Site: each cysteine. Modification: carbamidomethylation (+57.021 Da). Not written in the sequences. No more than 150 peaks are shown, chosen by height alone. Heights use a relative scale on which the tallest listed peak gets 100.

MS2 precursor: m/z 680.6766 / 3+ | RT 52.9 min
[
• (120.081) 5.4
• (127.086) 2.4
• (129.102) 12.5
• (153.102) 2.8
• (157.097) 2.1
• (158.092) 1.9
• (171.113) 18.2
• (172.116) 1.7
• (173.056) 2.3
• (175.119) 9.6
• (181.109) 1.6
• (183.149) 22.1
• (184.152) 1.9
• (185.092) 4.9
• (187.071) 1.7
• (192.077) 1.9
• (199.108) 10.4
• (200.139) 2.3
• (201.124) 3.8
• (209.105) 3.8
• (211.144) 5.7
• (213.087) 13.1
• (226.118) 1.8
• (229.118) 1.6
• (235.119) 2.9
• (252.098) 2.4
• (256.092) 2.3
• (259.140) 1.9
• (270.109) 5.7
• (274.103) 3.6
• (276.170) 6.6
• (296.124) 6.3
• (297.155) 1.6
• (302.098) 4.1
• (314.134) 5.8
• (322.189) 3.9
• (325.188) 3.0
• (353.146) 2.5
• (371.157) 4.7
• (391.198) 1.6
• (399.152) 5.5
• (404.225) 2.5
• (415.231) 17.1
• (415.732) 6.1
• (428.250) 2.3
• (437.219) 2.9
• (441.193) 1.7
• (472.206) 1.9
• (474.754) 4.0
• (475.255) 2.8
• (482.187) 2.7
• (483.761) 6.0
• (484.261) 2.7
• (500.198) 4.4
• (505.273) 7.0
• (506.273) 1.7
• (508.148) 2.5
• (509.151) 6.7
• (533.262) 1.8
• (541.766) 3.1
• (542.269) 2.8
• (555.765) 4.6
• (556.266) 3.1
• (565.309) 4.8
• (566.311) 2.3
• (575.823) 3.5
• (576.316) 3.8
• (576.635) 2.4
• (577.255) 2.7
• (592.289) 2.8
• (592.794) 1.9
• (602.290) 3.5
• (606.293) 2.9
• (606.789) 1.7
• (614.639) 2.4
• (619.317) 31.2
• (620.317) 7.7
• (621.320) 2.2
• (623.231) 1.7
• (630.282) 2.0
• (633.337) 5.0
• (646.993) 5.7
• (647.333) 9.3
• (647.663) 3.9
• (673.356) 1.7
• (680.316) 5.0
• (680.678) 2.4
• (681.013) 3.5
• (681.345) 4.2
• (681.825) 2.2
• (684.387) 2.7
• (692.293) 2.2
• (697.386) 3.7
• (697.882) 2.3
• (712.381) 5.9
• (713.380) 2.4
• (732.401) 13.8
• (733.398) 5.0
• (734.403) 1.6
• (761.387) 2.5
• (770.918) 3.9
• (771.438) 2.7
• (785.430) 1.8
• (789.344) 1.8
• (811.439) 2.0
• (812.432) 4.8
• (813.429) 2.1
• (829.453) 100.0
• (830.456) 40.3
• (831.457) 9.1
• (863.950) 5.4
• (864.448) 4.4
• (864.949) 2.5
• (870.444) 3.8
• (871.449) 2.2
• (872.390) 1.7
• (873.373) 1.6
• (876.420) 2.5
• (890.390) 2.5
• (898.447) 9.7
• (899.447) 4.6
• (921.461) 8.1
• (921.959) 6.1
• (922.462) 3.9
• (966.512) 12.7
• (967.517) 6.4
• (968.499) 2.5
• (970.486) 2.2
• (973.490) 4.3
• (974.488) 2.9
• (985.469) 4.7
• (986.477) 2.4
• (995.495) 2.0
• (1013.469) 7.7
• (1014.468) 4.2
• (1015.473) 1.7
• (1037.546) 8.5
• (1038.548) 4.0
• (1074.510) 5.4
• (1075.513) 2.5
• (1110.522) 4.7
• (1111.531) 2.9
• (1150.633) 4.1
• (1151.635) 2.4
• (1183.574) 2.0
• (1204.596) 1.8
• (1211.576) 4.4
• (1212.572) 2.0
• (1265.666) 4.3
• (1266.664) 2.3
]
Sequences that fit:
  TPDGEFKDIAHPINTQTR (prob. 0.99)
Modified residues: none; Formula: C88H138N26O30; Calculated monoisotopic mass: 2039.0072 Da; Error: +0.4 ppm; Bond coverage: 17 of 17; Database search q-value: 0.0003; Residues whose order the peaks leave open: none
Fragment annotation: 120.081 = immonium F; 158.092 = y1-NH3; 171.113 = a2; 172.116 = a2 M+1; 173.056 = internal DG; 175.119 = y1; 181.109 = internal AH-CO; 183.149 = internal PI-CO; 184.152 = internal PI-CO M+1; 185.092 = internal PD-CO; 187.071 = internal GE; 199.108 = b2; 201.124 = internal DI-CO; 209.105 = internal AH; 211.144 = internal PI; 213.087 = internal PD; 229.118 = internal DI; 235.119 = internal HP; 259.140 = y2-NH3; 270.109 = internal PDG; 276.170 = y2; 296.124 = b3-H2O; 302.098 = internal DGE; 314.134 = b3; 322.189 = internal IAH; 325.188 = internal PIN; 353.146 = b4-H2O; 371.157 = b4; 391.198 = internal FKD; 399.152 = internal PDGE; 404.225 = y3; 415.231 = y7 2+; 415.732 = y7 2+ M+1; 428.250 = internal KDIA; 472.206 = a5; 474.754 = y8-H2O 2+; 475.255 = y8-H2O 2+ M+1; 482.187 = b5-H2O; 483.761 = y8 2+; 484.261 = y8 2+ M+1; 500.198 = b5; 505.273 = y4; 506.273 = y4 M+1; 575.823 = y10 2+; 602.290 = y5-NH3; 606.293 = b11 2+; 606.789 = b11 2+ M+1; 619.317 = y5; 620.317 = y5 M+1; 621.320 = y5 M+2; 633.337 = y11 2+; 646.993 = y17 3+; 647.333 = y17 3+ M+1; 647.663 = y17 3+ M+2; 680.678 = precursor 3+; 681.013 = precursor 3+ M+1; 681.345 = precursor 3+ M+2; 697.386 = y12 2+; 697.882 = y12 2+ M+1; 732.401 = y6; 733.398 = y6 M+1; 734.403 = y6 M+2; 770.918 = y13 2+; 811.439 = y7-H2O; 812.432 = y7-NH3; 813.429 = y7-NH3 M+1; 829.453 = y7; 830.456 = y7 M+1; 831.457 = y7 M+2; 863.950 = y15 2+; 864.448 = y15 2+ M+1; 864.949 = y15 2+ M+2; 873.373 = b8-NH3; 890.390 = b8; 921.461 = y16 2+; 921.959 = y16 2+ M+1; 922.462 = y16 2+ M+2; 966.512 = y8; 967.517 = y8 M+1; 985.469 = b9-H2O; 986.477 = b9-H2O M+1; 1037.546 = y9; 1038.548 = y9 M+1; 1074.510 = b10; 1075.513 = b10 M+1; 1150.633 = y10; 1151.635 = y10 M+1; 1183.574 = a11; 1211.576 = b11; 1212.572 = b11 M+1; 1265.666 = y11; 1266.664 = y11 M+1

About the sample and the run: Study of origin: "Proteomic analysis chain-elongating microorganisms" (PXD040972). A chain-elongating enrichment culture dominated by Clostridium kluyveri was grown in batch bioreactors with ethanol as the only substrate (or with added acetate or butyrate) to test whether the catabolic stoichiometry shifts, for example to direct ethanol-to-hexanoate conversion. Whole-cell shotgun proteomics compared biomass from the inoculum with samples taken at the start of later metabolic phases of the ethanol-only batch, each injected in technical replicate. Sample conditions: organism: Clostridium kluyveri-dominated enrichment culture; material: cell pellet; medium: mineral medium. Proteolysis: trypsin. The spectra come from Q Exactive, and fragmentation was by HCD.